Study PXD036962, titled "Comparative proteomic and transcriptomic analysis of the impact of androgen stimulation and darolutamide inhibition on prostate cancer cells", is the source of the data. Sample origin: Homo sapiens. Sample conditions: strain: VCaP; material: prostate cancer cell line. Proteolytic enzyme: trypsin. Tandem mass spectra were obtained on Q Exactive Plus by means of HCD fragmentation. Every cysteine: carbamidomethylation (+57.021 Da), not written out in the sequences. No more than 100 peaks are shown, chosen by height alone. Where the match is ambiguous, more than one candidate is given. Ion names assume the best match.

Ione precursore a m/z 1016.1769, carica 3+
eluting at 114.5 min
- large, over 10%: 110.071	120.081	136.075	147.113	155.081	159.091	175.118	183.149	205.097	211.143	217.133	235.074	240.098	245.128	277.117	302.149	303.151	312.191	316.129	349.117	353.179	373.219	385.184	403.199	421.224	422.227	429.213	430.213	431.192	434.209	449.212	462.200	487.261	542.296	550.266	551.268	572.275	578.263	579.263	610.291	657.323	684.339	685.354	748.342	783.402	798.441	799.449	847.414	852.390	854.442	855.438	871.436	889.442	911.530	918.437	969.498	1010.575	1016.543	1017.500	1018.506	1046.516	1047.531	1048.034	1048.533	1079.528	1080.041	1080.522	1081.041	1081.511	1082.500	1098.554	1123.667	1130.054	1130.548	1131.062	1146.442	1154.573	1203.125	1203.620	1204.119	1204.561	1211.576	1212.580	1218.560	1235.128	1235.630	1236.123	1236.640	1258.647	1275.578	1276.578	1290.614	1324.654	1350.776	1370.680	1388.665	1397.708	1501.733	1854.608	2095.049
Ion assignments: immonium H 110.071, immonium F 120.081, immonium Y 136.075, immonium W 159.091, y1 175.118, a2 217.133, b2 245.128, b3 302.149, b3 iso1 303.151, PLT internal 312.191, y3 373.219, a4 421.224, a4 iso1 422.227, PW[+31.9898]I internal 429.213, PW[+31.9898]I internal iso1 430.213, PGFE internal 431.192, b4 449.212, y4 487.261, PW[+31.9898]IL internal 542.296, a5 550.266, a5 iso1 551.268, b5 578.263, b5 iso1 579.263, PW[+31.9898]ILD internal 657.323, y6-CH4SO 684.339, y6 748.342, y7-CH4SO 783.402, y7 847.414, y8-CH4SO 854.442, y8-CH4SO iso1 855.438, b8-H2O 871.436, b8 889.442, y8 918.437, y9-CH4SO 1017.500, y9-CH4SO iso1 1018.506, y18-CH4SO^2+ 1047.531, y18-CH4SO^2+ iso1 1048.034, y18-CH4SO^2+ iso2 1048.533, y18^2+ 1079.528, y9 1081.511, y19^2+ 1130.054, y19^2+ iso1 1130.548, y21-CH4SO^2+ 1203.125, y21-CH4SO^2+ iso1 1203.620, y21-CH4SO^2+ iso2 1204.119, b10 1204.561, y10 1218.560, y21^2+ 1235.128, y21^2+ iso1 1235.630, y21^2+ iso2 1236.123, y11 1275.578, y11 iso1 1276.578, y12-H2O 1370.680, y12 1388.665, y13 1501.733
First choice: FPGFEPLTPW[+31.9898]ILDLLGHYAVM[+15.9949]NNPTR - 0.85
Error: +1.0 ppm | Matched intensity: 63% | Cleavages seen: 18 of 25 | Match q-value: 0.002 | From protein: Interleukin enhancer-binding factor 2 (ILF2, Q12905) | Neutral mass: 3045.509 Da